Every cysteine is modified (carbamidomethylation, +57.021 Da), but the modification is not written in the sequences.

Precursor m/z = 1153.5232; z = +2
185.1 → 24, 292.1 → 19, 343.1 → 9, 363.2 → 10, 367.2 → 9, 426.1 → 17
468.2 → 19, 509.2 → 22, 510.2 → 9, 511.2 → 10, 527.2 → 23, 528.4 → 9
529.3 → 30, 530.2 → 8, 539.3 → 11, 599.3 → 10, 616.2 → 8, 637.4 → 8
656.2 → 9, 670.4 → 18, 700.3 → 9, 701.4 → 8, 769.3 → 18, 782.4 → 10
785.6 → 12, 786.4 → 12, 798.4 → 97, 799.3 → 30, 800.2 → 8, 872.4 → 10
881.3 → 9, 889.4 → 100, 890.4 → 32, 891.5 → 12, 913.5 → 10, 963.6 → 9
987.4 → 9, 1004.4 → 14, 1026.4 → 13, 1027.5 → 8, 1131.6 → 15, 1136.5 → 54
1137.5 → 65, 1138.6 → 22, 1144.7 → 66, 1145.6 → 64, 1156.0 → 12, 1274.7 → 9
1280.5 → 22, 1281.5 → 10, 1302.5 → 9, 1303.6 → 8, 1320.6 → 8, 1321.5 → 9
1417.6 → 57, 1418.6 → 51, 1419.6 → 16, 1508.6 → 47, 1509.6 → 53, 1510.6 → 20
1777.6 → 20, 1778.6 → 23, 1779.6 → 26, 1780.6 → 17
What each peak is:
- y1 +R[Label:13C(6)15N(4)], 185.1
- y4 +PMN, 527.2
- y7 +FSQ, 889.4
- y8 +D, 1004.4
- y10 +FE, 1280.5
- y12 +VE, 1508.6
- y15 +PGD, 1777.6
- b3 +SGF, 292.1
- b4 +A, 363.2
- b5 +R[Label:13C(6)15N(4)], 529.3
- b8 +PGD, 798.4
- b10 +VE, 1026.4
- b12 +FE, 1302.5
- b13 +D, 1417.6
- y4-H2O, 509.2
- y7-NH3, 872.4
- y8-NH3, 987.4
- b5-H2O, 511.2
- prec-H2O 2+, 1144.7
- b5 isotope, 530.2
- b8 isotope, 799.3
- y7 isotope, 890.4
- b10 isotope, 1027.5
- y10 isotope, 1281.5
- b12 isotope, 1303.6
- b13 isotope, 1418.6
- y12 isotope, 1509.6
- y15 isotope, 1778.6
Peptide candidates:
1) SGFAR[Label:13C(6)15N(4)]PGDVEFEDFSQPMNR[Label:13C(6)15N(4)] (confident)
Formula: C87[13C]12H144N20[15N]8O33S; Matched intensity: 58%; Cleavages seen: 9 of 19; Protein's organism: Homo sapiens; Order taken from the database: S1-F3, P6-D8, V9-E10, F11-E12, F14-Q16, P17-N19

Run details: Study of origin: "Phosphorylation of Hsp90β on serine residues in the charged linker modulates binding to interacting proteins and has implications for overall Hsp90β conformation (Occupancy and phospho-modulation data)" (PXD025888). The biological material was derived from Homo sapiens. Acquisition instrument: Orbitrap Fusion. The fragment scans are low resolution (about ±0.5 m/z).